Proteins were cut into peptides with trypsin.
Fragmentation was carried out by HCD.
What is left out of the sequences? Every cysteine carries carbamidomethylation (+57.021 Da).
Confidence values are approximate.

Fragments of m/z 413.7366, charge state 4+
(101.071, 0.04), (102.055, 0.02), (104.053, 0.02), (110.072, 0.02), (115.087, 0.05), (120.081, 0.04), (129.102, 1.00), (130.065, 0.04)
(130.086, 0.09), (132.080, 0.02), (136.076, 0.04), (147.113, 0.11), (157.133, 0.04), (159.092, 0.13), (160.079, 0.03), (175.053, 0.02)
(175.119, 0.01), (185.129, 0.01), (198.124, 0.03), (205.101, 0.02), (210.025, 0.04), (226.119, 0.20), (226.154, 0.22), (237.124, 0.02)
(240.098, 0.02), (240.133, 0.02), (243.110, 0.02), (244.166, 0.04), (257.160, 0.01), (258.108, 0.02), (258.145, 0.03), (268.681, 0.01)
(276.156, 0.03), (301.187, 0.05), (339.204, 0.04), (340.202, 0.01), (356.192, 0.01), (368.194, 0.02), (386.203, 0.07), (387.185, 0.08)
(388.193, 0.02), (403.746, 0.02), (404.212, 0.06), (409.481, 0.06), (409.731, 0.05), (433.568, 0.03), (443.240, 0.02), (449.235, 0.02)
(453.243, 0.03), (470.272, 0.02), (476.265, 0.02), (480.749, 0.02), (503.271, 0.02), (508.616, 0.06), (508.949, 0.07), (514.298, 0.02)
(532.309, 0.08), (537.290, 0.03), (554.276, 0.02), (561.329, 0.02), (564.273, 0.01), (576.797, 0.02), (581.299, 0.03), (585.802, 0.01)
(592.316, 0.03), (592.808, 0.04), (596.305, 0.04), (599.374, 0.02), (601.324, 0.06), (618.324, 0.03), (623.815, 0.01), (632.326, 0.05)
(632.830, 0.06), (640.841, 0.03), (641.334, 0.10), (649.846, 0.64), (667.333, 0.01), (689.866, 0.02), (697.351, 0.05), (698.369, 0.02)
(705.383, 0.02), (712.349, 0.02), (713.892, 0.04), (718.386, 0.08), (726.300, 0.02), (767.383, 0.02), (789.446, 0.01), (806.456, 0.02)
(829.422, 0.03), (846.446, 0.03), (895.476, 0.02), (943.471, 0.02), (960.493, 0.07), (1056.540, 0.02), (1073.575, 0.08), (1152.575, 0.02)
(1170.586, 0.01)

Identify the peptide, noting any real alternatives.
KPKPQINQWKQEK [very high]

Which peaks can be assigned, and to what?
101.071,Q immonium
102.055,E immonium
129.102,y1-H2O
130.086,y1-NH3
147.113,y1
159.092,W immonium
198.124,internal PQ-CO
226.119,internal PQ
226.154,b2
240.098,internal QE-H2O
240.133,y5+++
243.110,internal NQ
257.160,internal KQ
258.108,internal QE
258.145,y2-H2O
276.156,y2
339.204,internal PQI
356.192,internal QIN
386.203,y3-H2O
387.185,y3-NH3
403.746,b7++
404.212,y3
409.481,p-NH3++++
409.731,p-NH3++++ 13C
433.568,y10+++
443.240,internal QWK
453.243,internal PQIN
476.265,y11+++
480.749,y7++
508.616,y12+++
508.949,y12+++ 13C
514.298,y4-H2O
532.309,y4
537.290,y8++
592.316,y9-H2O++
592.808,y9-NH3++
601.324,y9++
640.841,y10-H2O++
641.334,y10-NH3++
649.846,y10++
705.383,y11-NH3++
713.892,y11++
718.386,y5
767.383,internal PQINQW
829.422,y6-NH3
846.446,y6
943.471,y7-NH3
960.493,y7
1056.540,y8-NH3
1073.575,y8

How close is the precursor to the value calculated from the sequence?
Against the calculated m/z of 413.7374, the error is -2.0 ppm.

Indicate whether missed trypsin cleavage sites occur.
1 found, after K10.

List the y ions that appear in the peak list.
y1, y2, y3, y4, y5, y6, y7, y8, y9, y10, y11 and y12.